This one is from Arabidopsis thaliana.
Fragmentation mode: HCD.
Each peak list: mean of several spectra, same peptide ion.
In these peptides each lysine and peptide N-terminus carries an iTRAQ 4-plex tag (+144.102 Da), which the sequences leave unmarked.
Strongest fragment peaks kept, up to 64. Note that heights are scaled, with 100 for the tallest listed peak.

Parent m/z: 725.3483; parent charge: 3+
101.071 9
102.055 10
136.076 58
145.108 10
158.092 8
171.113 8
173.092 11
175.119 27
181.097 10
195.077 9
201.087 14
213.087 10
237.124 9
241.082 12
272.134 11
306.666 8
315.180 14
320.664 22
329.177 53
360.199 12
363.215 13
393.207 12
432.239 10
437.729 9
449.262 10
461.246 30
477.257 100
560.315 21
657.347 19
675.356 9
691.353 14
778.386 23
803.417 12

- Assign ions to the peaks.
    175.119 y1
  360.199 y3
  461.246 y4
  560.315 y5
  691.353 y6
  778.386 y7
  363.215 b2
  477.257 b3
  675.356 b5
  803.417 b6
  158.092 y1-NH3
  272.134 y2-NH3
  657.347 b5-H2O
  449.262 a3
  173.092 TA internal
  201.087 AE internal
  101.071 immonium Q
  102.055 immonium E
  136.076 immonium Y
  145.108 whole tag

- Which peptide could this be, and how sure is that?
  1. AFNPTQAEETYSMVTANR - 99%